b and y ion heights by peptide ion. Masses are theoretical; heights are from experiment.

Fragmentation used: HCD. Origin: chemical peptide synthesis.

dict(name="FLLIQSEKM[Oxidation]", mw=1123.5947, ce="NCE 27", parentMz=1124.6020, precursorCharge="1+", mass_to_charge=[166.053,261.160,294.148,374.244,423.191,487.328,510.223,615.386,638.281,702.419,751.365,831.461,864.450,959.556], y=[4,42,43,100,18,40,86,38,62,23,43,38,26,34], assignment=["y1","b2","y2","b3","y3","b4","y4","b5","y5","b6","y6","b7","y7","b8"])

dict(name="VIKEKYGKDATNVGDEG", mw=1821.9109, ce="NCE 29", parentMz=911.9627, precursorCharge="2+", mass_to_charge=[213.160,470.297,476.199,674.367,723.901,761.456,805.886,809.925,874.447,1061.599,1062.470,1132.636,1225.533,1353.628,1482.671], y=[31,42,20,49,68,30,61,100,52,19,31,18,30,34,30], assignment=["b2","b4","y5","b12^2","b13^2","b6","y15^2","b15^2","b16^2","b9","y11","b10","y12","y13","y14"])

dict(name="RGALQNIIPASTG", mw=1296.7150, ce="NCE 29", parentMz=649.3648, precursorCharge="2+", mass_to_charge=[177.087,264.119,285.167,320.680,335.156,377.222,398.251,432.209,433.764,482.290,517.809,526.310,545.293,561.325,640.353,753.437,866.521,1034.611,1121.643], y=[8,7,1,4,1,10,1,63,6,2,1,2,5,1,9,21,100,10,6], assignment=["y2","y3","b3","b6^2","y4","b7^2","b4","y5","b8^2","b9^2","b10^2","b5","y6","b11^2","b6","b7","b8","b10","b11"])

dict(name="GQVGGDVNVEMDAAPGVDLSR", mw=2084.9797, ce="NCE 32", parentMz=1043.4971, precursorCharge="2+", mass_to_charge=[175.119,186.087,375.235,490.262,514.226,743.405,814.442,885.479,1000.506,1131.546,1260.589,1359.657,1473.700], y=[8,28,11,8,5,100,26,33,26,35,56,21,10], assignment=["y1","b2","y3","y4","b6","y7","y8","y9","y10","y11","y12","y13","y14"])

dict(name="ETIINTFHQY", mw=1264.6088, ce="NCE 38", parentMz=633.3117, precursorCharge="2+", mass_to_charge=[182.081,231.098,310.140,344.182,447.199,594.267,695.315,809.358,922.442,1035.526], y=[6,49,19,12,100,18,17,42,29,6], assignment=["y1","b2","y2","b3","y3","y4","y5","y6","y7","y8"])

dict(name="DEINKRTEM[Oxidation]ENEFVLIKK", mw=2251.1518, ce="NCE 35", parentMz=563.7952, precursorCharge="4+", mass_to_charge=[147.113,194.650,245.077,251.192,275.208,300.726,358.161,374.260,388.292,421.528,459.542,472.204,493.749,501.376,502.556,560.324,567.266,594.326,600.299,600.444,631.788,670.035,688.809,747.513,753.330,756.400,826.865,876.399,876.555,986.490], y=[36,1,66,18,87,11,9,7,51,2,3,3,5,100,9,1,15,1,4,59,27,4,44,15,64,2,14,2,2,2], assignment=["y1","y3^2","b2","y4^2","y2","y5^2","b3","y6^2","y3","b10^3","b11^3","b4","b8^2","y4","b12^3","y9^2","b9^2","y14^3","b5","y5","b10^2","y16^3","b11^2","y6","b12^2","b6","b13^2","b14^2","y7","b8"])

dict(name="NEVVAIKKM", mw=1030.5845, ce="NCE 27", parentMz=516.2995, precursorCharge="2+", mass_to_charge=[150.058,244.093,278.153,343.161,394.757,406.248,442.230,519.332,590.369,689.438,788.506], y=[23,100,13,70,13,20,12,20,50,83,86], assignment=["y1","b2","y2","b3","y7^2","y3","b4","y4","y5","y6","y7"])

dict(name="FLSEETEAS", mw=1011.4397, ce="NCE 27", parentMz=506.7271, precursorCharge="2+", mass_to_charge=[106.050,177.087,261.160,606.277,707.325,836.367,907.404], y=[100,37,15,15,9,20,7], assignment=["y1","y2","b2","b5","b6","b7","b8"])